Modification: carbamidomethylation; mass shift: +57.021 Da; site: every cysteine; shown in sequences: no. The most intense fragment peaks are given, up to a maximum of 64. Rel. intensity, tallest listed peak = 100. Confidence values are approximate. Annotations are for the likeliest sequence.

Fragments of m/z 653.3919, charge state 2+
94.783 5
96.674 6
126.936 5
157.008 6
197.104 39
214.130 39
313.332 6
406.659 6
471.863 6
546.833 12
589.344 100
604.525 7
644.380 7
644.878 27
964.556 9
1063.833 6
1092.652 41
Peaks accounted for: y5 at 589.344 | y10 at 1092.652 | b2 at 214.130 | b2-17 at 197.104 | parent-17^2+ at 644.878 | y10^2+ at 546.833 | parent-18^2+ at 644.380
Sequence: GRPPPVIGQTRK
Estimated confidence: 60%
Lower-ranked matches: none in contention
Neutral mass: 1304.769 Da

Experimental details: The study's record names Leishmania tarentolae and Trypanosoma cruzi cruzi. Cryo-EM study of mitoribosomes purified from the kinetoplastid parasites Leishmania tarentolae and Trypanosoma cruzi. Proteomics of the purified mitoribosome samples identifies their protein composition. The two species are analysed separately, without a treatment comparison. enzyme=trypsin. Instrument of acquisition: Q Exactive.